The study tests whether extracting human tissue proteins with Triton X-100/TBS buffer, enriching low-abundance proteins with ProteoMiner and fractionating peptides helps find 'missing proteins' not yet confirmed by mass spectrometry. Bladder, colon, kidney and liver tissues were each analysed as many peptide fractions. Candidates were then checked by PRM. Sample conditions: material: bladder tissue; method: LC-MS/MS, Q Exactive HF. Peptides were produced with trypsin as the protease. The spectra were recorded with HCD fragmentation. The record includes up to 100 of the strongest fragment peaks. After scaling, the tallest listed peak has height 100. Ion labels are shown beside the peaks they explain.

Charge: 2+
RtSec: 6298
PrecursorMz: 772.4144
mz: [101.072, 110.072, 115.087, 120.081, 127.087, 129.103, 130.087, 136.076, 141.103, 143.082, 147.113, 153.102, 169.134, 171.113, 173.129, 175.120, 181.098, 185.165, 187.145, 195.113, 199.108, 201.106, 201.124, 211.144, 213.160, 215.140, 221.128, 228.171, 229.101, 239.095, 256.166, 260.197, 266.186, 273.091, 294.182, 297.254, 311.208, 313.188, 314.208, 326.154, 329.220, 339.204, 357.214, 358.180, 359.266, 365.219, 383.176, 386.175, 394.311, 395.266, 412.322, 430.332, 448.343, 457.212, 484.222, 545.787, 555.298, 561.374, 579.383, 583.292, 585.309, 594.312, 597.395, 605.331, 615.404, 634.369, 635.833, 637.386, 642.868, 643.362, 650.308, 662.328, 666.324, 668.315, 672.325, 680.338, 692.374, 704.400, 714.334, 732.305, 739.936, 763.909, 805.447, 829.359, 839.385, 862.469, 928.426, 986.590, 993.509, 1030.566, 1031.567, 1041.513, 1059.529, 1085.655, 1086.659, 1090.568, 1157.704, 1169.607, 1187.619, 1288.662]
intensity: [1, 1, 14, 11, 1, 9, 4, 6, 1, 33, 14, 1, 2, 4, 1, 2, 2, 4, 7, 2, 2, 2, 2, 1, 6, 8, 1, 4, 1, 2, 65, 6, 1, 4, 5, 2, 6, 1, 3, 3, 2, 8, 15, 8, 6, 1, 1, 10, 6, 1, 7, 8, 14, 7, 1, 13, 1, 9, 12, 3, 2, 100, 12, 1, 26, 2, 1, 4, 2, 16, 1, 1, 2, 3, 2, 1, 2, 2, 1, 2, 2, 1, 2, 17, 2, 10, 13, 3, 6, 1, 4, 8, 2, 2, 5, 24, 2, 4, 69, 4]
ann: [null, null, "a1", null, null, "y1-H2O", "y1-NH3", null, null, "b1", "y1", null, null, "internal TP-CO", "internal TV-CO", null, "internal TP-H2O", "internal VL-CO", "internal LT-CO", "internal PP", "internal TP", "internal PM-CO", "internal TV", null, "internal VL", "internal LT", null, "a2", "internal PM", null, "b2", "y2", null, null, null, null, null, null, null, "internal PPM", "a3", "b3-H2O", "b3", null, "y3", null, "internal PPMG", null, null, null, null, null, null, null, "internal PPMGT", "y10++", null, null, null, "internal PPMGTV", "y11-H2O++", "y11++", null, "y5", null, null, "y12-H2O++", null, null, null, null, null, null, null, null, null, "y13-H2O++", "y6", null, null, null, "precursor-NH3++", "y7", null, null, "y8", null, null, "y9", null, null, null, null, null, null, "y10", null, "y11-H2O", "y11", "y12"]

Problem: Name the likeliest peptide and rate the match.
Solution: (+43.01)-VLTPPMGTVMDVLK
Assignment confidence: 0.99

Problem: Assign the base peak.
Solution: Ion: y11++. m/z: 594.312. Corresponds to the last 11 residues (PPMGTVMDVLK), charge 2+.

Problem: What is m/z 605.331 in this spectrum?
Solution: Identity of m/z 605.331: y5 - the last 5 residues (MDVLK), charge 1+.